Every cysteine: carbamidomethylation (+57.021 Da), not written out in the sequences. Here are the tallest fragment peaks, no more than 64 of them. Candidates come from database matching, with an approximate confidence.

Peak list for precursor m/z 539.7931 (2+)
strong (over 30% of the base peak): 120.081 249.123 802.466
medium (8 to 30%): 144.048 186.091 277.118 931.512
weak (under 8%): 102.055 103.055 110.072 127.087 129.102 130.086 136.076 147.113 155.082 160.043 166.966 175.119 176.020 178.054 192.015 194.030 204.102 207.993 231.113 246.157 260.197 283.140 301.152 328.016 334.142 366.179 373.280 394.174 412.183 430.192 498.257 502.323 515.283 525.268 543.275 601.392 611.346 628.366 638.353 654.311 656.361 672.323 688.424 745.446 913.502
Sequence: FEGGSVELLK
Confidence: 99%
Mods: none
Theoretical neutral mass: 1077.5706 Da
Intensity explained: 74%
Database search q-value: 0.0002
Organism: Felis catus
Measured neutral mass: 1077.572 Da
Order taken from the database: none
Peak identities: imm(E) at 102.055; imm(F) at 120.081; y1-H2O at 129.102; y1-NH3 at 130.086; y1 at 147.113; a2 at 249.123; y2 at 260.197; b2 at 277.118; int(GGSV) at 301.152; b3 at 334.142; y3 at 373.280; y4 at 502.323; y5 at 601.392; y6 at 688.424; y7 at 745.446; y8 at 802.466; y9-H2O at 913.502; y9 at 931.512

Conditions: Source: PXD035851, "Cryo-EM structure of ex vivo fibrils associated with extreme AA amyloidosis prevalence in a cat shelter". In terms of species, the sample is from Felis catus. The sample: strain: domestic short hair; material: kidney; health: AA amyloidosis with renal failure; setting: animal shelter. Peptides were generated by digestion with trypsin. Note that the data were acquired on Q Exactive with HCD fragmentation.